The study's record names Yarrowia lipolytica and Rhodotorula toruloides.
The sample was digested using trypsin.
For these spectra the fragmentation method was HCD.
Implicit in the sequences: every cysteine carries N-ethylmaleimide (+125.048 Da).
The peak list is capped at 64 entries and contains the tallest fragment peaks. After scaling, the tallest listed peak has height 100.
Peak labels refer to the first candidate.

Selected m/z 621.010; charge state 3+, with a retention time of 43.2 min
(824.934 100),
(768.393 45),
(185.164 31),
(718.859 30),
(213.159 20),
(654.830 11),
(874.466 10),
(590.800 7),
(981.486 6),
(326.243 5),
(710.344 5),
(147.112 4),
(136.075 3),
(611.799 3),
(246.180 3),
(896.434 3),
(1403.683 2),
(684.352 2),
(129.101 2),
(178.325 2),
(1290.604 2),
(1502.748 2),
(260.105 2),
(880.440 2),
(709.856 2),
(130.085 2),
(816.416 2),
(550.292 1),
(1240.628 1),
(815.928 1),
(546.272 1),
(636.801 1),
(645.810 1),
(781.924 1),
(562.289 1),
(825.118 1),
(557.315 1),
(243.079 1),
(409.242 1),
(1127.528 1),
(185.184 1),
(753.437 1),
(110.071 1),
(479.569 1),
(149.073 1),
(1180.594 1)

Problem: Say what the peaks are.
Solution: 147.112 y1, 246.180 y2, 409.242 y3, 684.352 y6, 896.434 y8, 562.289 y10 2+, 1180.594 y11, 590.800 y11 2+, 654.830 y12 2+, 718.859 y13 2+, 768.393 y14 2+, 824.934 y15 2+, 550.292 y15 3+, 874.466 y16 2+, 213.159 b2, 326.243 b3, 129.101 y1-H2O, 130.085 y1-NH3, 709.856 y13-H2O 2+, 710.344 y13-NH3 2+, 815.928 y15-H2O 2+, 816.416 y15-NH3 2+, 185.164 a2, 136.075 immonium Y

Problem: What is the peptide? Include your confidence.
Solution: {"LVIVQQGARPDSSTYVK": 0.99}